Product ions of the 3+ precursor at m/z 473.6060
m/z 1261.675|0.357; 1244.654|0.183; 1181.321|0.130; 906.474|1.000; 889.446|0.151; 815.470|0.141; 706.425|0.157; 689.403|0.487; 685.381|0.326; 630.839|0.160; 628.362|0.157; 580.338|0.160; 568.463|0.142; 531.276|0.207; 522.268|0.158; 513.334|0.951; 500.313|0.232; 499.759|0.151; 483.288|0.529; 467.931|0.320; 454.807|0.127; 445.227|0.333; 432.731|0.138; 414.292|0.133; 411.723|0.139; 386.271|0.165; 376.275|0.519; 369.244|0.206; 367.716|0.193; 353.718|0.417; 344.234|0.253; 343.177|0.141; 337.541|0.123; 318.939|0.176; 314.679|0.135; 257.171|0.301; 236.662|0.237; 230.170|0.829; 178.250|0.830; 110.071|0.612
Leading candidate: [TMT6plex]-RNPHGDHK[TMT6plex] (prob. 99%)
Molecular formula: C55[13C]8H101N19[15N]2O16; Precursor error: +1.2 ppm; Protein match: 5'-3' exoribonuclease 1 (XRN1, Q8IZH2); Residues: 943-950; Measured neutral mass: 1417.796 Da
What each peak is: y(1) +K[TMT6plex] 376.275 | y(2) +H 513.334 | y(2)(2+) 257.171 | y(3) +D 628.362 | y(4) +G 685.381 | y(5)(2+) +H 411.723 | b(1) +[TMT6plex]-R 386.271 | b(2) +N 500.313 | b(4)(2+) +PH 367.716 | b(6) +GD 906.474 | b(7)(2+) +H 522.268 | b(2)-NH3 483.288 | b(3)-NH3 580.338 | b(6)-NH3 889.446 | b(6)-NH3(2+) 445.227 | p-NH3(3+) 467.931 | imm(H) 110.071 | whole tag 230.170

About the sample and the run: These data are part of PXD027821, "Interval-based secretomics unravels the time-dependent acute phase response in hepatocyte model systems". Sample source (organism): Homo sapiens. Sample conditions: material: secretome (cell culture supernatant). Protein cleavage by trypsin. MS/MS acquired on Q Exactive.